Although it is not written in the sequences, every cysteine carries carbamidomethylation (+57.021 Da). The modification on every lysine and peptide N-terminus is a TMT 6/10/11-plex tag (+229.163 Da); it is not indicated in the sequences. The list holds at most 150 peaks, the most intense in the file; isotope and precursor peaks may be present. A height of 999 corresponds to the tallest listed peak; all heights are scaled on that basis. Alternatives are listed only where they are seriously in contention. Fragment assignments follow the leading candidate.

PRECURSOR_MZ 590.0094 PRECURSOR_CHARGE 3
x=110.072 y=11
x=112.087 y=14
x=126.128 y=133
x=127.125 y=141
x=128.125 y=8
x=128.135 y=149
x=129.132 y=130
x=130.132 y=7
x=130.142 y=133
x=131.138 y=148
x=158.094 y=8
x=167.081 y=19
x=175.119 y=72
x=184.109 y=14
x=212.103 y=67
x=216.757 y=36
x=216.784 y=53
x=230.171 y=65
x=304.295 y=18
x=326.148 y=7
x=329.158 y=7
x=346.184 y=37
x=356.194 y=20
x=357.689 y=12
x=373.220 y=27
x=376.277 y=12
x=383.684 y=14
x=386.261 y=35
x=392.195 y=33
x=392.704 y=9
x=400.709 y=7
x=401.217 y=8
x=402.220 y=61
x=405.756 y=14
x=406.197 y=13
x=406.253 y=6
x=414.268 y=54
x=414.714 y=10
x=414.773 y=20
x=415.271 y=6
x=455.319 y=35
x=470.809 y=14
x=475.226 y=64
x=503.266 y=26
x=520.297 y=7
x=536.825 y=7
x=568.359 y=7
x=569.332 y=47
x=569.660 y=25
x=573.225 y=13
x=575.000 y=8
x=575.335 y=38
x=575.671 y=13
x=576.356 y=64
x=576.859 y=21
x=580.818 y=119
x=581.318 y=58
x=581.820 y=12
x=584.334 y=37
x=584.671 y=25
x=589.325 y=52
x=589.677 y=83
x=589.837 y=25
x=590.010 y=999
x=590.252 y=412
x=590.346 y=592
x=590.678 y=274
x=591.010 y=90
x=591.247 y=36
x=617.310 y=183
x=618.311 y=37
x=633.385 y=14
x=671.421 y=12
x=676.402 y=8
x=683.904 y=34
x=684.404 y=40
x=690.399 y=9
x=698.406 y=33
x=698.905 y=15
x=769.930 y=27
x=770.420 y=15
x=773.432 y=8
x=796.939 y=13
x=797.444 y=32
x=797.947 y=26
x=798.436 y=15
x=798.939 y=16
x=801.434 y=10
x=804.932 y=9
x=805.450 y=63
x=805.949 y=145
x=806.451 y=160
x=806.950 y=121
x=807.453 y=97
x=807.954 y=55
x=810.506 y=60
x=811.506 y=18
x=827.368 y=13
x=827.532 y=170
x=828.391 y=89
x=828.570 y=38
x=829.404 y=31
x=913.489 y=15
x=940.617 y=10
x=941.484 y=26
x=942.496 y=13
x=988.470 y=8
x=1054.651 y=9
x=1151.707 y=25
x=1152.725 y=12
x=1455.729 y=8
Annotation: 175.119 is y1, 373.220 is y3, 827.532 is y5, 414.268 is y5 2+, 940.617 is y6, 470.809 is y6 2+, 1054.651 is y7, 1151.707 is y8, 576.356 is y8 2+, 633.385 is y9 2+, 683.904 is y10 2+, 402.220 is b2, 503.266 is b3, 617.310 is b4, 828.391 is b6, 941.484 is b7, 698.406 is b9 2+, 797.444 is b11 2+, 158.094 is y1-NH3, 356.194 is y3-NH3, 810.506 is y5-NH3, 405.756 is y5-NH3 2+, 913.489 is a7, 584.334 is precursor-NH3 3+, 590.010 is precursor 3+, 184.109 is internal NP-CO, 212.103 is internal NP, 326.148 is internal NPN, 455.319 is internal PK, 112.087 is imm R-NH3, 230.171 is whole tag, 126.128 is reporter, 127.125 is reporter, 128.125 is reporter, 128.135 is reporter, 129.132 is reporter, 130.132 is reporter, 130.142 is reporter, 131.138 is reporter, 414.773 is y5 2+ isotope, 415.271 is y5 2+ 2nd isotope, 576.859 is y8 2+ isotope, 584.671 is precursor-NH3 3+ isotope, 590.346 is precursor 3+ isotope, 590.678 is precursor 3+ 2nd isotope, 591.010 is precursor 3+ 3rd isotope, 618.311 is b4 isotope, 684.404 is y10 2+ isotope, 698.905 is b9 2+ isotope, 797.947 is b11 2+ isotope, 811.506 is y5-NH3 isotope
Proposed peptide: GDTNPNIPKPTR
Reliability: 99%
Precursor mass error: +1.1 ppm | Protein: Carnitine O-palmitoyltransferase 1, liver isoform (Cpt1a, P32198) | Residues: 506-517 | Taxon: Rattus norvegicus | Measured neutral mass: 1767.006 Da

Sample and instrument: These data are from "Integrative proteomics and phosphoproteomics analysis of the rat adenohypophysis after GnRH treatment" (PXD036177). Material from Rattus norvegicus was analysed. The protein sample was treated with trypsin for digestion. The instrument was Q Exactive HF, and the fragmentation method was HCD.